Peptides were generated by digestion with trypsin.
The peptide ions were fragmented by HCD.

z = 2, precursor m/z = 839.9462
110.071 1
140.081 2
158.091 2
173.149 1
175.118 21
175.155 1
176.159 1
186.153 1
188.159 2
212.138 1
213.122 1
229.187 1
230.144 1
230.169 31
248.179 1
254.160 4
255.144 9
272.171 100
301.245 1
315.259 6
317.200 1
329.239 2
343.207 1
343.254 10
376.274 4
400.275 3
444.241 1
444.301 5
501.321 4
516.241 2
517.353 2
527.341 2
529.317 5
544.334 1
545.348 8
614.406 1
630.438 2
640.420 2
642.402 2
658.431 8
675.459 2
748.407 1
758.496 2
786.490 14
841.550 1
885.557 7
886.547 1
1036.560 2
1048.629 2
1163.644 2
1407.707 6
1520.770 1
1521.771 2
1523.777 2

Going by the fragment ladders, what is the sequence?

The precursor at m/z 839.9462 with charge 2+ has a neutral mass of 1677.878 Da.

Beginning at water plus a proton (19.018), read the y ions from the C-terminus:
y1 175.118: +156.100 = R
y2 272.171: +97.053 = P
y4 516.241: +244.070 = a gap that may be D + E, or M(+15.99) + P (this step gives no order)
Step from the last y ion to MH+: 1162.64 = a gap that this step does not resolve

b fragments, read from the N-terminus, starting with one proton (1.007):
b1 343.254: +342.247 = L/I with the terminal +229.16
b2 444.301: +101.047 = T
b3 545.348: +101.047 = T
b4 658.431: +113.083 = L/I
b5 786.490: +128.059 = Q
b6 885.557: +99.067 = V
b7 1048.629: +163.072 = Y
b8 1163.644: +115.015 = D
b10 1407.707: +244.063 = a gap that may be D + E (this step gives no order)
Beyond the last b ion, up to the whole peptide (MH+, less water): 253.17 = a gap that may be P + R (this step gives no order)

Reading, N- to C-terminus: [TMT6plex]-LTTLQVYD[gap 244.063]PR (unresolved stretches are given as masses). Any L could be I.

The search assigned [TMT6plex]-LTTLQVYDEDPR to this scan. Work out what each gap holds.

244.063 = ED (calculated 244.070)
Peptide mass: 1677.878 Da (calculated).

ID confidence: almost certain
Assigned peaks: y1 at 175.12 | y2 at 272.17 | y4 at 516.24 | b1 at 343.25 | b2 at 444.30 | b3 at 545.35 | b4 at 658.43 | b5 at 786.49 | b6 at 885.56 | b7 at 1048.63 | b8 at 1163.64 | b10 at 1407.71 | y1-NH3 at 158.09 | y2-H2O at 254.16 | y2-NH3 at 255.14 | b3-H2O at 527.34 | b4-H2O at 640.42 | a1 at 315.26 | a3 at 517.35 | a4 at 630.44 | a5 at 758.50 | TTLQ internal at 444.24 | whole tag at 230.17